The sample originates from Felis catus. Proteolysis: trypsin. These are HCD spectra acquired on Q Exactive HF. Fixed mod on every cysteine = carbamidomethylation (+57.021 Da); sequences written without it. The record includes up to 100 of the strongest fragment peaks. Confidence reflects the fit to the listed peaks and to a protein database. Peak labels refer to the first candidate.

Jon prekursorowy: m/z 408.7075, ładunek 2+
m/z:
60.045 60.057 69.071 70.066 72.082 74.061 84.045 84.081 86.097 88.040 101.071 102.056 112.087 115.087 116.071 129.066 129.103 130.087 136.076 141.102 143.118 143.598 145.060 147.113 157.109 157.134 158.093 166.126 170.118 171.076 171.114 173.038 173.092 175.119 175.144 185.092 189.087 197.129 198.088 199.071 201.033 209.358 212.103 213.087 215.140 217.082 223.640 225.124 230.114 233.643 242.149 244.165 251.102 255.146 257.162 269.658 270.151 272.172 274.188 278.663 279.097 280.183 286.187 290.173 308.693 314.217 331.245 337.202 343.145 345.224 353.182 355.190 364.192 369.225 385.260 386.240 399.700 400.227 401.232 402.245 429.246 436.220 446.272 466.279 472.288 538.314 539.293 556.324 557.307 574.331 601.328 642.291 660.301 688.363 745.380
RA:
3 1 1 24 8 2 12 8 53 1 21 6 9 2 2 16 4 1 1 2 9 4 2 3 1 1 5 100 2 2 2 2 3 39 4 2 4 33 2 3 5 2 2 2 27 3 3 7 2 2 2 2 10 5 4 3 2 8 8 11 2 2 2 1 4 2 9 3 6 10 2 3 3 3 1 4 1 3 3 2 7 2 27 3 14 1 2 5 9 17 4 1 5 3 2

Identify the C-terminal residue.
It is arginine (R).

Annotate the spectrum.
mz,ion
60.05,Imm-S
70.07,Imm-P
84.05,Imm-E-H2O
86.10,Imm-L/I
101.07,a2
102.06,Imm-E
112.09,Imm-R-NH3
129.07,b2
157.11,y1-H2O
158.09,y1-NH3
175.12,y1
198.09,b3-H2O
255.15,y2-NH3
272.17,y2
364.19,y7-H2O++
385.26,y3
472.29,y4
601.33,y5
688.36,y6
745.38,y7

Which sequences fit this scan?
  AGSESLPR | very likely, 90%

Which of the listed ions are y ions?
y1, y2, y3, y4, y5, y6 and y7.

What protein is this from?
IRG-type G domain-containing protein (IRGQ, A0ABI7YYL5), residues 394 to 401.